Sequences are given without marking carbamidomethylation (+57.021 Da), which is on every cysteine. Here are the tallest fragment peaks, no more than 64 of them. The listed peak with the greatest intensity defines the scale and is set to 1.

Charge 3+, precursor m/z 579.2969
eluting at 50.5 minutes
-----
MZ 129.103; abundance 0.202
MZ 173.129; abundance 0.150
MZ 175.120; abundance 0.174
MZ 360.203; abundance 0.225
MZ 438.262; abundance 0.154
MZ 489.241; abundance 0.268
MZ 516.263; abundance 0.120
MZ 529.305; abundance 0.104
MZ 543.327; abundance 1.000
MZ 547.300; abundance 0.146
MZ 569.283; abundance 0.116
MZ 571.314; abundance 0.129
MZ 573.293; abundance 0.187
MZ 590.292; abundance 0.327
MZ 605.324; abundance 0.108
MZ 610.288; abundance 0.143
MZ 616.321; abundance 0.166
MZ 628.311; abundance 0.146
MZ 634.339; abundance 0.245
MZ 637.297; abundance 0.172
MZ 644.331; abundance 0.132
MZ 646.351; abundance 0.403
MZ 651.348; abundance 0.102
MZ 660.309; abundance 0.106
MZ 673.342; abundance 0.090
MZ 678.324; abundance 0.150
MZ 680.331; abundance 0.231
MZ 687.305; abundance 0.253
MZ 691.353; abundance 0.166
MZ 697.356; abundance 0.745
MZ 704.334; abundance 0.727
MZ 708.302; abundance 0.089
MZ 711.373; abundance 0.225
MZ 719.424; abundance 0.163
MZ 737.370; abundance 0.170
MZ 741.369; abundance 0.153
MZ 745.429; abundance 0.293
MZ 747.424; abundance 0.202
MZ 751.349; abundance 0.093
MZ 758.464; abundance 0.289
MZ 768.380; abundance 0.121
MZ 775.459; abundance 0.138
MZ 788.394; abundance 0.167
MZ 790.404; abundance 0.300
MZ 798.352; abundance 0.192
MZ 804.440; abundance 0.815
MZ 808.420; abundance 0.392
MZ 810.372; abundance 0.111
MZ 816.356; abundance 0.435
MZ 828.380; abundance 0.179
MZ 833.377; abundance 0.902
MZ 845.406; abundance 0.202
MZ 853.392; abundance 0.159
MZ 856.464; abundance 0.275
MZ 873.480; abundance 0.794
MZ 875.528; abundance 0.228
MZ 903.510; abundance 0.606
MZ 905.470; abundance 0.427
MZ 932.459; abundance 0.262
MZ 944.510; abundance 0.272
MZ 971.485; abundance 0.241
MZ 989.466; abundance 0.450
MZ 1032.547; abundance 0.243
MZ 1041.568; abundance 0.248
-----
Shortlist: {"KRFDSIGVENTEANR": "99%"}
Share of listed intensity explained: 41%; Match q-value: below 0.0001; Measured neutral mass: 1734.869 Da; Stretches of unproven order: K1-D4, A13-N14
Fragment matches: y1 175.120 | y3 360.203 | y4 489.241 | y5 590.292 | y6 704.334 | y7 833.377 | y8 932.459 | y9 989.466 | b4 547.300 | b5 634.339 | b6 747.424 | b7 804.440 | b8 903.510 | b9 1032.547 | y6-NH3 687.305 | y7-NH3 816.356 | b5-H2O 616.321 | b12-NH3++ 680.331 | a6 719.424 | parent-H2O+++ 573.293

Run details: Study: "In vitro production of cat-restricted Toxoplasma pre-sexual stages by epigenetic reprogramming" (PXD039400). Species listed for the study: Homo sapiens and Toxoplasma gondii RH. Sample details: strain: RH AP2XII-1 mAID / AP2XI-2 mAID; material: infected human foreskin fibroblast cells; genotype: AP2XII-1 and AP2XI-2 conditional double knockdown (auxin-inducible degron); treatment: indole-3-acetic acid (AP2 depletion); time: 48 h; medium: DMEM with 10% fetal bovine serum. Digest: trypsin. Source instrument: Q Exactive HF.